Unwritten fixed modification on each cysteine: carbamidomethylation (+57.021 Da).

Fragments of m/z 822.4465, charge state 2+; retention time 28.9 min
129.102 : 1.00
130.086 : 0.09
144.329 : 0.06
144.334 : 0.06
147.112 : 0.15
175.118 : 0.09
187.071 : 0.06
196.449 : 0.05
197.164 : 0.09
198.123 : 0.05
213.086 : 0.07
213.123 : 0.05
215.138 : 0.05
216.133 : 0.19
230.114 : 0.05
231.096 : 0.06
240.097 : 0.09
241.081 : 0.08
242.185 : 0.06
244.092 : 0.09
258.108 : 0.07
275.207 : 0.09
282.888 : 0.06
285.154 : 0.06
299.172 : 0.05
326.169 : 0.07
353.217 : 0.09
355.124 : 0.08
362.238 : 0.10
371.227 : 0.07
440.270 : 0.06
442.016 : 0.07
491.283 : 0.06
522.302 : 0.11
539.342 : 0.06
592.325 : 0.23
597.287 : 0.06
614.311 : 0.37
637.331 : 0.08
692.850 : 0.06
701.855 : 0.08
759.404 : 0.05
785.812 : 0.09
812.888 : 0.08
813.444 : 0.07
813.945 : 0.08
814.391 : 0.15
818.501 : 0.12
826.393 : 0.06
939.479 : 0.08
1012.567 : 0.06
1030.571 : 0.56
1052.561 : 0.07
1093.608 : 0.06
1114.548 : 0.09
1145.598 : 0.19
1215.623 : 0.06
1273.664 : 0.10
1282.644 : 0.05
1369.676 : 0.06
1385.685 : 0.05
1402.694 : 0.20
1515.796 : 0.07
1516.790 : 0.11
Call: KIEQDPDLITESKK
Confidence: confident
Close rivals: none in contention
Mods: none
Precursor error: +0.4 ppm
From protein: Envoplakin a (evpla, A0A671YGU6)
Organism: Sparus aurata
Observed mass: 1642.878 Da
Peak labels:
y1-H2O: 129.10
y9: 1030.57
b5: 614.31
y5: 592.33
y12: 1402.69
int(SK): 216.13
y10: 1145.60
y1: 147.11
y7: 818.50
y13 M+1: 1516.79
y3: 362.24
y11: 1273.66
b3-H2O: 353.22
y1-NH3: 130.09
int(QD): 244.09
int(EQ-H2O): 240.10
y2: 275.21
y12²⁺: 701.86
b8: 939.48
p-H2O²⁺ M+1: 813.95
y11²⁺: 637.33
b9: 1052.56
b3: 371.23
int(PDL): 326.17
p-H2O²⁺: 813.44
int(EQ): 258.11
y13: 1515.80
int(DP): 213.09
b7: 826.39
y4: 491.28
b12: 1369.68
b2: 242.19
int(TE): 231.10
y12-H2O²⁺: 692.85
b5-NH3: 597.29
y9-H2O: 1012.57
int(IT): 215.14
y12-NH3: 1385.69
int(SK-H2O): 198.12
int(EQ-CO): 230.11
b11: 1282.64

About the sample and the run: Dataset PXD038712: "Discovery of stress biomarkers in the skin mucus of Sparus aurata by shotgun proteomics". Material from Sparus aurata was analysed. Conditions of this sample: material: skin mucus; treatment: hypoxia. The protein sample was treated with trypsin for digestion. What were the spectra measured on? Q Exactive.